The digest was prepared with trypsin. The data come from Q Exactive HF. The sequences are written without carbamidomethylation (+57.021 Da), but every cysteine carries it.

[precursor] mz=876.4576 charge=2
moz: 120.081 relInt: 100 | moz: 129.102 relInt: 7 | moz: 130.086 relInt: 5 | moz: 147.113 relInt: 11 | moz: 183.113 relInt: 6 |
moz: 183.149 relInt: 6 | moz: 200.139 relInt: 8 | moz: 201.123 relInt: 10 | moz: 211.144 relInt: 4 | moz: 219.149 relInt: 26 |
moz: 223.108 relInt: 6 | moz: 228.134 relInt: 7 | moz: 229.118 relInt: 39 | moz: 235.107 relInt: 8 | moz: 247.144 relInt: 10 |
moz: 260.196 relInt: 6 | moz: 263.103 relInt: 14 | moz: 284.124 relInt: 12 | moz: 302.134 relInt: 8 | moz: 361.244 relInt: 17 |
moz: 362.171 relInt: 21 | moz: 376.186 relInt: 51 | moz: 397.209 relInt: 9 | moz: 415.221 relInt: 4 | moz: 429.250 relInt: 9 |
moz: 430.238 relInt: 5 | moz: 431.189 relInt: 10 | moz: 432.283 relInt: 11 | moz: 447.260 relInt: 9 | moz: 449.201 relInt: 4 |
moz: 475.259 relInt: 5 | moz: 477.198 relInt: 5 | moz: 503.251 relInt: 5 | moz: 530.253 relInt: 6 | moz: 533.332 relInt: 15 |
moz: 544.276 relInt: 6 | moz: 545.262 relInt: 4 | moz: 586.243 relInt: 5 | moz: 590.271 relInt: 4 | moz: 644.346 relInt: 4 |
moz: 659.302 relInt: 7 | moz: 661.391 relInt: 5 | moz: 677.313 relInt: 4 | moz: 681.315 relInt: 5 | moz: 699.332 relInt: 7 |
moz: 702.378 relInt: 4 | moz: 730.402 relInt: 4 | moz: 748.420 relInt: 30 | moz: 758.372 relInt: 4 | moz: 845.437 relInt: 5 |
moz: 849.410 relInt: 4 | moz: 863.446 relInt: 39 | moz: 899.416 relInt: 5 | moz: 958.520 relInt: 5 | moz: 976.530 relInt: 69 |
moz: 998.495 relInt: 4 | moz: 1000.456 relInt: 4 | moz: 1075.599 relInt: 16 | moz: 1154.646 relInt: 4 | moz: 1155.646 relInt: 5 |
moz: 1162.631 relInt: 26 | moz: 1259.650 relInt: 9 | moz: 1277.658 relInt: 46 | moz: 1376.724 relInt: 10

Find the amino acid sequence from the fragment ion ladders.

Precursor at m/z 876.4576 and 2+, hence neutral mass 1750.901 Da.

With water plus a proton (19.018) as the starting point, the y ladder from the C-terminus reads:
y1 147.113: +128.095 = K
y2 260.196: +113.083 = L/I
y3 361.244: +101.048 = T
y4 432.283: +71.039 = A
y5 533.332: +101.049 = T
y6 661.391: +128.059 = Q
y7 748.420: +87.029 = S
y8 863.446: +115.026 = D
y9 976.530: +113.084 = L/I
y10 1075.599: +99.069 = V
y11 1162.631: +87.032 = S
y12 1277.658: +115.027 = D
y13 1376.724: +99.066 = V
Last y -> MH+ (whole peptide): 375.18 = an unresolved gap

From a start of one proton (1.007), the b ions read from the N-terminal end:
b2 229.118: +228.111 = a gap, perhaps D + L/I, or E + V, or M + P
b3 376.186: +147.068 = F
b4 475.259: +99.073 = V
b6 677.313: +202.054 = a gap, perhaps D + S

Together the steps give [228.111 Da]FVDSVLDSQTATLK, with each open stretch written as its mass. L = Leu or Ile.

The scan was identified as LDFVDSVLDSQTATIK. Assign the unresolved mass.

The gap of 228.111 is LD, calculated 228.111.
Its calculated mass is 1750.899 Da, and the precursor gives 1750.901.

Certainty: almost certain
Annotation:
120.08 → F immonium
976.53 → y(9)
376.19 → b(3)
1277.66 → y(12)
863.45 → y(8)
229.12 → b(2)
748.42 → y(7)
1162.63 → y(11)
219.15 → internal FV-CO
362.17 → internal DFV
361.24 → y(3)
1075.60 → y(10)
533.33 → y(5)
263.10 → internal DF
284.12 → internal VDS-H2O
432.28 → y(4)
147.11 → y(1)
247.14 → internal FV
1376.72 → y(13)
201.12 → a(2)
447.26 → a(4)
1259.65 → y(12)-H2O
235.11 → internal DF-CO
302.13 → internal VDS
129.10 → y(1)-H2O
659.30 → b(6)-H2O
260.20 → y(2)
475.26 → b(4)
661.39 → y(6)
477.20 → internal DFVD
130.09 → y(1)-NH3
958.52 → y(9)-H2O
845.44 → y(8)-H2O
415.22 → internal DSVL
730.40 → y(7)-H2O
449.20 → internal FVDS
677.31 → b(6)
758.37 → b(7)-H2O